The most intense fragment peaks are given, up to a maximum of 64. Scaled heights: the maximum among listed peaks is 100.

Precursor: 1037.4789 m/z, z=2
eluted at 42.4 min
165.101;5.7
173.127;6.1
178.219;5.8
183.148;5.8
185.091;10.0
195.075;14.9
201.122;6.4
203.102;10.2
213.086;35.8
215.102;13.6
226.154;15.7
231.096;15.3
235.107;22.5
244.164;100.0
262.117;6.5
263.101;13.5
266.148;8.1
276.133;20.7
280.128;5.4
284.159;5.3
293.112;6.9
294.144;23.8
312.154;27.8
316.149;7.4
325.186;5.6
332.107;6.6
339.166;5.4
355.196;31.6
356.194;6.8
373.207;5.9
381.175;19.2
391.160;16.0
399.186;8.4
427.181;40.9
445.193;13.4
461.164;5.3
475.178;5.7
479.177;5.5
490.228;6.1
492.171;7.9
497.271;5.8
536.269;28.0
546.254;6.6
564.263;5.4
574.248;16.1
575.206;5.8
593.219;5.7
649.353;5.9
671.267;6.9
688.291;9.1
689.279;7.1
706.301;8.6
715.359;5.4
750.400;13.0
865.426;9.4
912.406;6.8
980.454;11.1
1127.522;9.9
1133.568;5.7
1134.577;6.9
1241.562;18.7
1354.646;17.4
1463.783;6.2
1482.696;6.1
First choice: ETVDFQLNFDDTIYEPK
Match probability: 0.99
Modified residues: none; Theoretical neutral mass: 2072.9579 Da; Matched intensity: 73%; Cleavages seen: 13 of 16; Taxon: Flavobacterium johnsoniae; Order not shown by the fragments: E1-T2, V3-D4, P16-K17
Interpreted peaks: {"244.164": "y2+ +PK", "373.207": "y3+ +E", "536.269": "y4+ +Y", "649.353": "y5+ +I", "750.400": "y6+ +T", "865.426": "y7+ +D", "980.454": "y8+ +D", "1127.522": "y9+ +F", "564.263": "y9++", "1241.562": "y10+ +N", "1354.646": "y11+ +L", "1482.696": "y12+ +Q", "231.096": "b2+ +ET", "445.193": "b4+ +VD", "226.154": "y2-H2O+", "355.196": "y3-H2O+", "213.086": "b2-H2O+", "312.154": "b3-H2O+", "427.181": "b4-H2O+", "574.248": "b5-H2O+", "203.102": "a2+", "173.127": "internal TV-CO", "201.122": "internal TV", "215.102": "internal VD", "235.107": "internal DF-CO", "262.117": "internal NF", "263.101": "internal DF", "276.133": "internal FQ", "293.112": "internal YE", "316.149": "internal TVD", "332.107": "internal DDT", "356.194": "internal QLN", "391.160": "internal DFQ", "479.177": "internal FDDT", "490.228": "internal VDFQ", "492.171": "internal NFDD"}

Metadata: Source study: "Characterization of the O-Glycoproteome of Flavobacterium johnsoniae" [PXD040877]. Source organism: Flavobacterium johnsoniae UW101. The sample: strain: UW101; material: soluble fraction; extract: SDS-PAGE gel bands, trypsin digest. Digestion protease: trypsin. Which instrument? Orbitrap Fusion Lumos.